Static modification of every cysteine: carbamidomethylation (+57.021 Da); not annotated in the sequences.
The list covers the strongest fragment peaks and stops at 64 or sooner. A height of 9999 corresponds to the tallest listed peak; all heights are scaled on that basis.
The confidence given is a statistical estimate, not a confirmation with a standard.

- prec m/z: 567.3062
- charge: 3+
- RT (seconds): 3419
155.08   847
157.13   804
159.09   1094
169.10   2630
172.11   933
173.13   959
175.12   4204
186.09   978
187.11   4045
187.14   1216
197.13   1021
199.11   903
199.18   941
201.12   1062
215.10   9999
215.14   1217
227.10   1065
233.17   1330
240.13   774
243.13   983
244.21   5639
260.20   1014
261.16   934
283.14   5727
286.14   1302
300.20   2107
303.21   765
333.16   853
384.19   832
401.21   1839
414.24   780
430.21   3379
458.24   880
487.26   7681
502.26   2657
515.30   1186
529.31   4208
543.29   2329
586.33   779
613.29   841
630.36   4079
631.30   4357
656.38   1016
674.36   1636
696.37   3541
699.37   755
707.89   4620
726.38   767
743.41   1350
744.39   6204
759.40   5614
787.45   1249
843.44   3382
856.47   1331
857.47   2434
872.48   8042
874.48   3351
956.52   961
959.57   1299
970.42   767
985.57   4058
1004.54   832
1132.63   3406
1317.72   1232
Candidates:
  VDAPGQFIIETPERK - strong
Modified residues: none
Monoisotopic mass: 1698.8941 Da
Precursor error: +1.6 ppm
Bond coverage: 10 of 14
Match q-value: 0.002
From protein: Nuclease domain containing protein (EHI_101240, C4M8B5)
Position in protein: 187-201
What each peak is:
  187.11 a(2)
  215.10 b(2)
  283.14 internal PGQ
  286.14 b(3)
  303.21 y(2)
  333.16 internal GQF
  430.21 internal PGQF
  529.31 y(4)
  543.29 internal PGQFI
  630.36 y(5)
  656.38 internal PGQFII
  699.37 y(12)-17(2+)
  707.89 y(12)(2+)
  743.41 y(13)(2+)
  759.40 y(6)
  872.48 y(7)
  985.57 y(8)
  1132.63 y(9)
  1317.72 y(11)

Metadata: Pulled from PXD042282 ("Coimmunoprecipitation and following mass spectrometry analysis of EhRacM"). Material from Entamoeba histolytica HM-1:IMSS was analysed. DSP crosslinking, anti-HA agarose immunoprecipitation, HA-peptide elution; SP3 cleanup, reduction/alkylation, on-bead trypsin digestion; nanoLC C18 reverse-phase, Orbitrap Fusion Lumos DDA with HCD; Mascot/Scaffold search. The sample: strain: HM-1:IMSS; material: trophozoites; genotype: empty vector (pEhEx-HA mock); treatment: DSP crosslinking; medium: BIS medium; extract: anti-HA co-immunoprecipitation eluate. Digest: trypsin. Source instrument: Orbitrap Fusion Lumos.